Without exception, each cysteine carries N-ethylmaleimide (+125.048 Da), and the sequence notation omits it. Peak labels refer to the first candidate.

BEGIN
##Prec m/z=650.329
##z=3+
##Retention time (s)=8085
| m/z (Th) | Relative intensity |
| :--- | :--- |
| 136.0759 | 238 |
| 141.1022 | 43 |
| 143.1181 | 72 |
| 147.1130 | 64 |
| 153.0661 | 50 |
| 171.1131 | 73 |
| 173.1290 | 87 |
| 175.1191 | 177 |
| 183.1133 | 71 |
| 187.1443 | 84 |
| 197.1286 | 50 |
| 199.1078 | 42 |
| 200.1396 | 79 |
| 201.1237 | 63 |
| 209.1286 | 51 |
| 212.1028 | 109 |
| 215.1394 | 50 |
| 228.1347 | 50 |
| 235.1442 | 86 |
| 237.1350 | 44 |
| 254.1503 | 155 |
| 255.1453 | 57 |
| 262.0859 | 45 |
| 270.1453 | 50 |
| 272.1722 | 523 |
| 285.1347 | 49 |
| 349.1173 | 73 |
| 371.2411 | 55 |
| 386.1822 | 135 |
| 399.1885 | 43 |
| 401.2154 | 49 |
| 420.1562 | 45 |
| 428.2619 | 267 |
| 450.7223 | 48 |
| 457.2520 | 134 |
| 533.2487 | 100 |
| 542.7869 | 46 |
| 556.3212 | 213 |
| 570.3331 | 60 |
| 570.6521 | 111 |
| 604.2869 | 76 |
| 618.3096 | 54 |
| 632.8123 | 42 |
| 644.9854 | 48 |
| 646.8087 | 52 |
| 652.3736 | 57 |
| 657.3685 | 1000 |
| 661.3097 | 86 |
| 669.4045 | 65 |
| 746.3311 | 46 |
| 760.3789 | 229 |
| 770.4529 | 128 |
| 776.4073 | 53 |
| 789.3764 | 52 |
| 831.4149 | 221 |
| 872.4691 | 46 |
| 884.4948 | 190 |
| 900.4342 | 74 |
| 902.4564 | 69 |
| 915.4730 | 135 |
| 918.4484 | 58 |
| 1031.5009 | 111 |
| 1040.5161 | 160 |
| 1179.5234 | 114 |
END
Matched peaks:
- 143.1181: internal-VA-CO
- 171.1131: internal-VA
- 175.1191: y1
- 187.1443: internal-IT-CO
- 197.1286: internal-VP
- 200.1396: internal-NI-CO
- 215.1394: internal-IT
- 228.1347: internal-NI
- 254.1503: internal-GVP
- 255.1453: y2-NH3
- 262.0859: internal-M(+15.99)N
- 272.1722: y2
- 285.1347: internal-FH
- 349.1173: internal-SM(+15.99)N
- 371.2411: y3
- 386.1822: b3
- 420.1562: internal-ASM(+15.99)N
- 428.2619: y4
- 450.7223: b9-H2O++
- 533.2487: b4
- 556.3212: y5
- 604.2869: b5
- 646.8087: b12++
- 657.3685: y6
- 661.3097: b6
- 760.3789: b7
- 770.4529: y7
- 831.4149: b8
- 884.4948: y8
- 900.4342: b9-H2O
- 918.4484: b9
- 1179.5234: b11
Best hit: TFHFAGVASM(+15.99)NITQGVPR (0.99)
Molecular formula: C86H133N25O25S | Monoisotopic mass: 1947.9625 Da | Bond coverage: 15 of 17 | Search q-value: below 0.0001

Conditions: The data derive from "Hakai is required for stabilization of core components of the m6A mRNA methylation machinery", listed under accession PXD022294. Species of origin: Drosophila melanogaster. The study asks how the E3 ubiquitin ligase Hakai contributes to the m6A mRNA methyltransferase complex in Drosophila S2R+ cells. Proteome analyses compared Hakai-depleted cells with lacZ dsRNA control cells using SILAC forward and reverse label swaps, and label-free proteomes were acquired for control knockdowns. Digest: trypsin. Acquisition: HCD on Q Exactive Plus.